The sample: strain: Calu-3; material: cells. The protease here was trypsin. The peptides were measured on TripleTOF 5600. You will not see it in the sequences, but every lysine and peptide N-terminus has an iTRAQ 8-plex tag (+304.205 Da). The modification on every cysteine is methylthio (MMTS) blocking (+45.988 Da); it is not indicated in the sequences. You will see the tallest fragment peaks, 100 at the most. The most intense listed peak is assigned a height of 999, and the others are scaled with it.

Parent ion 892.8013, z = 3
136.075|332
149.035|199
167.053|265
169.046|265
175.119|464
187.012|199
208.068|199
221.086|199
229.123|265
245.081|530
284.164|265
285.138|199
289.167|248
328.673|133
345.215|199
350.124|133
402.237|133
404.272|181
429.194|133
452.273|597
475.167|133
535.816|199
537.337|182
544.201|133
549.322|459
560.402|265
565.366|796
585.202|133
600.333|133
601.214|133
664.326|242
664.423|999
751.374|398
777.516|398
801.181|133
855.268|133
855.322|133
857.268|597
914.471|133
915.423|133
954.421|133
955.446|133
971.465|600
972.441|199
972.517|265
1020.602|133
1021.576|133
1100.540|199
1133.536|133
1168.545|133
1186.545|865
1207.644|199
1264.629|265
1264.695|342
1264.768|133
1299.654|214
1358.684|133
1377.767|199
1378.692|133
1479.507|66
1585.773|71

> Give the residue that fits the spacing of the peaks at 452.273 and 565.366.
Gap: 113.093 | Match: leucine or isoleucine (L/I) | Residue mass: 113.084

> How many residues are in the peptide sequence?
21 residues.

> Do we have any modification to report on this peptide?
No modifications to list.

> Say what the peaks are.
175.119	y1
289.167	y2
549.322	y4
751.374	y6
971.465	y8
1186.545	y10
1299.654	y11
452.273	b1
565.366	b2
664.423	b3
777.516	b4
1021.576	b6
1207.644	b8
1264.695	b9
1377.767	b10
954.421	y8-NH3
1168.545	y10-H2O
136.075	imm(Y)

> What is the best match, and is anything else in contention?
FLVLDEADGLLSQGYSDFINR (0.99)

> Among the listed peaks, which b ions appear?
b1, b2, b3, b4, b6, b8, b9 and b10.

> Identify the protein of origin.
ATP-dependent RNA helicase DDX1 (DDX1, Q92499), residues 366 to 386.

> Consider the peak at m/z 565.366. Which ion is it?
m/z 565.366: b2, the first 2 residues (FL), charge 1+.

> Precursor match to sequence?
The calculated m/z is 892.7989, so the error is +2.7 ppm.